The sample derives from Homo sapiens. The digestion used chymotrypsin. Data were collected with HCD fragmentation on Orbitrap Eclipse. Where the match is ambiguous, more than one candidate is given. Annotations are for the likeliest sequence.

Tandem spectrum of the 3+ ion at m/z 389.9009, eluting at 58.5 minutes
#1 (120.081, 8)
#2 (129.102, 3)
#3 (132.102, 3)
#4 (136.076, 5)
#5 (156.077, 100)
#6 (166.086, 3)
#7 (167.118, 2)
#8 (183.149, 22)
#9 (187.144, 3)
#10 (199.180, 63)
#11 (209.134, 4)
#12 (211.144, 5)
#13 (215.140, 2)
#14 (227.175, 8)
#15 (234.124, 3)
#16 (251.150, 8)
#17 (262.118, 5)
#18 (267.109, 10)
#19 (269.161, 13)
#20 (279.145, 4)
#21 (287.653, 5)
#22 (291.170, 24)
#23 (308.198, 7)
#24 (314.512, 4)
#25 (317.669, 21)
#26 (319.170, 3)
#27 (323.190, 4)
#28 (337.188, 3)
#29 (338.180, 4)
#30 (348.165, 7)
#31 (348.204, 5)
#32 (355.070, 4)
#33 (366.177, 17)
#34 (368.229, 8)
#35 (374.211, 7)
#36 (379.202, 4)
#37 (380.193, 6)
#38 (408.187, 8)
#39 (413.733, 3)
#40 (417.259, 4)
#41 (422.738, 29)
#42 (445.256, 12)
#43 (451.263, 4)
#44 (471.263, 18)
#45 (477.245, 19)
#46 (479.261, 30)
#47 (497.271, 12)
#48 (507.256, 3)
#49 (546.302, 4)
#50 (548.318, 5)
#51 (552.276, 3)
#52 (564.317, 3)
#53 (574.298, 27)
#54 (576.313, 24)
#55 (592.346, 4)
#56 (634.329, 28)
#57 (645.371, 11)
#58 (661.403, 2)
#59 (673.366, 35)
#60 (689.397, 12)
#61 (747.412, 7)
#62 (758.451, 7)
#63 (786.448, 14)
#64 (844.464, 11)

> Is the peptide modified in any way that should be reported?
No, there is none to report.

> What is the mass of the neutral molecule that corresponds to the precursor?
It comes to 1166.681 Da, via (m/z − 1.00728) × 3.

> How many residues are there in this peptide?
The peptide has 10 residues.

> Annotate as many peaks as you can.
- 156.077: y1 +H
- 269.161: y2 +I
- 368.229: y3 +V
- 497.271: y4 +E
- 634.329: y5 +H
- 317.669: y5 2+
- 747.412: y6 +I
- 374.211: y6 2+
- 844.464: y7 +P
- 422.738: y7 2+
- 471.263: y8 2+ +P
- 314.512: y8 3+
- 227.175: b2 +LL
- 251.150: y2-H2O
- 479.261: y4-H2O
- 413.733: y7-H2O 2+
- 199.180: a2
- 183.149: internal LP-CO
- 211.144: internal LP
- 267.109: internal HE
- 308.198: internal LPP
- 348.165: internal HEV-H2O
- 348.204: internal PIH
- 366.177: internal HEV
- 380.193: internal IHE
- 445.256: internal PPIH
- 477.245: internal PIHE
- 574.298: internal PPIHE
- 576.313: internal PIHEV
- 673.366: internal PPIHEV
- 689.397: internal PIHEVI

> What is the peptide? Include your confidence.
LLPPIHEVIH (0.99)